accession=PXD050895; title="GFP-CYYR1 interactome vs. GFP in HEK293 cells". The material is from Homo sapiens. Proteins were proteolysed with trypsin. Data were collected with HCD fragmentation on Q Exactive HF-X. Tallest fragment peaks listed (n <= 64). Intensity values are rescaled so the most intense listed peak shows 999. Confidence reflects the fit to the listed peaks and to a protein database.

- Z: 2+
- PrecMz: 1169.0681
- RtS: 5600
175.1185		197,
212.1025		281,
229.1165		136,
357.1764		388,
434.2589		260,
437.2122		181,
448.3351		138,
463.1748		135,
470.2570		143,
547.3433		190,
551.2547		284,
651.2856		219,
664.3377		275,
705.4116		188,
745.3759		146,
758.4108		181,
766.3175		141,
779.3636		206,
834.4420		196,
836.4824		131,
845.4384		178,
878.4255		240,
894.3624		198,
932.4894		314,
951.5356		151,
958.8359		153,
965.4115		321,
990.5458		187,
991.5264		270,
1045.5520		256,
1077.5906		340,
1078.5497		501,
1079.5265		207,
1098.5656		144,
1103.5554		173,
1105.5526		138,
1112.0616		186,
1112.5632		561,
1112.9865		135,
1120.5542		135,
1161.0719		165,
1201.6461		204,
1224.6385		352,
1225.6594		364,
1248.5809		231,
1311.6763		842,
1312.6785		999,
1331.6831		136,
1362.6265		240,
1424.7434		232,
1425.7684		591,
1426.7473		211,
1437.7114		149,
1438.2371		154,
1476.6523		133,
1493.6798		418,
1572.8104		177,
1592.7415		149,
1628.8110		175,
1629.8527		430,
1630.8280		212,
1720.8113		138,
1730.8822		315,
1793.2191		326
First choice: VEQLFQVMNGILAQDSACSQR
Certainty: 0.99
PTMs: none
Chemical formula: C98H161N29O33S2
Theoretical neutral mass: 2336.1253 Da
Error: -1.6 ppm
Cleavages seen: 13 of 20
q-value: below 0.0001
Measured neutral mass: 2336.122 Da
Order not shown by the fragments: V1-E2, G10-L12, S16-Q20
Peak assignments:
m/z 175.1185: y1
m/z 651.2856: y6
m/z 766.3175: y7
m/z 894.3624: y8
m/z 965.4115: y9
m/z 1248.5809: y12
m/z 1362.6265: y13
m/z 1493.6798: y14
m/z 1592.7415: y15
m/z 1720.8113: y16
m/z 229.1165: b2
m/z 357.1764: b3
m/z 470.2570: b4
m/z 745.3759: b6
m/z 1476.6523: y14-17
m/z 1425.7684: b13-18
m/z 1426.7473: b13-17